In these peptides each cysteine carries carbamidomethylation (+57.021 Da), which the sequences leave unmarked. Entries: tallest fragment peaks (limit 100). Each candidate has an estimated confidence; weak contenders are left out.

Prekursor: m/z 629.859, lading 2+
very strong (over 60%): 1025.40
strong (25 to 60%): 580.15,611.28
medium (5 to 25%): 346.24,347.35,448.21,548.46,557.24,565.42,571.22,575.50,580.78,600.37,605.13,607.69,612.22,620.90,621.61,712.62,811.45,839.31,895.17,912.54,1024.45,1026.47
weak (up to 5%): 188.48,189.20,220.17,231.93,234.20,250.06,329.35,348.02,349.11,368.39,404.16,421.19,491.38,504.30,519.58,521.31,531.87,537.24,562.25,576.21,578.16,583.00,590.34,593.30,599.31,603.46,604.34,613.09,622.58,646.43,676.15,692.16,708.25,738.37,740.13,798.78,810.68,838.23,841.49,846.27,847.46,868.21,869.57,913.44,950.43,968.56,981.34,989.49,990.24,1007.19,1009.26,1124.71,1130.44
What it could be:
  VK[Label:13C(6)]GEYEVTPPK[Label:13C(6)] (near certain)
Mods: a heavy SILAC label on K2 and a heavy SILAC label on K11
Chemical formula: C45[13C]12H91N13O18
Calculated mass: 1257.7008 Da
Intensity explained: 44%
Organism: Mus musculus
Precursor neutral mass: 1257.703 Da
What each peak is: {"234.20": "b2", "250.06": "y2", "448.21": "y4", "565.42": "b5-H2O", "580.15": "y10²⁺", "620.90": "p-H2O²⁺", "811.45": "b7", "839.31": "y7", "912.54": "b8", "913.44": "b8 iso1", "968.56": "y8", "1025.40": "y9", "1026.47": "y9 iso1"}

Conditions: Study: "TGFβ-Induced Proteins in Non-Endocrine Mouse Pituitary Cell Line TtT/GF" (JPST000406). Taxon: Mus musculus. Experimental condition: strain: TtT/GF; material: cultured cells; silac mix: vehicle (light) and SB431542 TGFβ receptor I inhibitor (heavy); fraction: fraction 11. The proteins were cleaved with trypsin. The mass spectrometer used for acquisition was LTQ Orbitrap. Expect fragment mass errors of up to 0.5 m/z.